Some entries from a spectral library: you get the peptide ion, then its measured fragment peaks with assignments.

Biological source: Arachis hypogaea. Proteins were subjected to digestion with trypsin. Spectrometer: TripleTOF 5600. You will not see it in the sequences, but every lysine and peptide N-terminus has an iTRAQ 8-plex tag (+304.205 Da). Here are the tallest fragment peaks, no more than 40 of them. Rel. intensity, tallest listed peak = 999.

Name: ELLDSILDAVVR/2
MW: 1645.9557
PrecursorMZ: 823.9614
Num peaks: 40
136.080 29
175.117 46 y1
201.184 39
205.192 26
219.192 40
255.088 32
259.099 39
305.202 29
434.249 75
434.259 39 b1
434.265 26
444.281 26
444.299 128 y4
451.319 32
547.317 36
775.459 77 b4
814.960 25
862.481 24 b5
873.494 36
873.544 32
987.545 49 y9
988.569 26
1100.595 29
1100.652 32 y10
1203.672 43 b8
1213.644 26
1213.703 26 y11
1213.758 42
1342.712 32
1342.726 32
1342.737 26
1342.747 26
1342.758 42
1342.773 29
1342.794 36
1428.788 26
1641.797 32
1646.905 135
1646.952 999 prec
1646.986 276
Probability correct: 99%

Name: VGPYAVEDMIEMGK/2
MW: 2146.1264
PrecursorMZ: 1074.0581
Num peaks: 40
143.104 31
145.105 86
201.183 77
219.197 64
221.195 47
261.126 31
305.207 70
318.155 31
340.173 31
376.294 36
403.280 43
404.282 220 b1
420.165 25
451.306 46
451.332 78
460.290 31
461.300 108 b2
508.350 54 y2
559.284 25
639.372 57 y3
721.400 39
768.425 54 y4
792.440 81 b5
881.491 39 y5
891.474 39
976.455 33
1012.553 39 y6
1020.562 62 b7
1065.059 46 prec-H2O^2
1127.559 70 y7
1132.620 31
1135.590 118 b8
1237.589 39
1256.609 39 y8
1266.673 39
1355.694 31 y9
1379.729 35 b10
1990.947 31
2146.127 779
2147.085 999
Probability correct: 99%